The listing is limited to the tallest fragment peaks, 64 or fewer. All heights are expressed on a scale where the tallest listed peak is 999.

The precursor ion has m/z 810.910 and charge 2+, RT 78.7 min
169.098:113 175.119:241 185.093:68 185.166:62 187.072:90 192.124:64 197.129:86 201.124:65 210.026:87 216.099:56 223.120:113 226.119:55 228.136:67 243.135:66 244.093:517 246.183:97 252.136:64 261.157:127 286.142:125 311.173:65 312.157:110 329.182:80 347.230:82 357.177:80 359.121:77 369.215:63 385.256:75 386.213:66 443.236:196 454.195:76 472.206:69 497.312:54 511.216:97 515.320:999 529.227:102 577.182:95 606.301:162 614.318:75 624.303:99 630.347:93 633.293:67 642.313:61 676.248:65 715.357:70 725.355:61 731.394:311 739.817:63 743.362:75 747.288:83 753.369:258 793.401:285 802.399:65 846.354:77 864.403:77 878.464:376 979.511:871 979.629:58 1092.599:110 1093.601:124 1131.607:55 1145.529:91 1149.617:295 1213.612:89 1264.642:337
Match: GGELDGLTFTDPATVK
Confidence: 99%
Modified residues: none
Molecular formula: C71H113N17O26
Matched intensity: 64%
Protein: Photosystem II CP47 reaction center protein (psbB, P37255)
Position in protein: 403-418
Neutral mass: 1619.805 Da
Order not shown by the fragments: G1-E3, P12-A13, V15-K16
Identified fragments: 246.183 y2, 347.230 y3, 515.320 y5, 630.347 y6, 731.394 y7, 878.464 y8, 979.511 y9, 1092.599 y10, 1149.617 y11, 1264.642 y12, 244.093 b3, 357.177 b4, 472.206 b5, 529.227 b6, 642.313 b7, 743.362 b8, 497.312 y5-18, 1131.607 y11-18, 454.195 b5-18, 511.216 b6-18, 624.303 b7-18, 216.099 a3, 329.182 a4, 614.318 a7, 802.399 precursor-17^2, 169.098 PA internal, 187.072 GE internal, 201.124 TV internal, 243.135 EL internal, 286.142 LDG internal, 369.215 PATV internal, 1093.601 y10 iso1

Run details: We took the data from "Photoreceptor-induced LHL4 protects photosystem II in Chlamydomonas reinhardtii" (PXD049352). Origin (species): Chlamydomonas reinhardtii. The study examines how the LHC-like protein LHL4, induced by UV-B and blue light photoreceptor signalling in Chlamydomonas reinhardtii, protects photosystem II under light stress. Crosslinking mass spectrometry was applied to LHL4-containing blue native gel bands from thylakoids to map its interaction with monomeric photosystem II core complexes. Digestion was done with trypsin. The measurements were made on Orbitrap Exploris 480.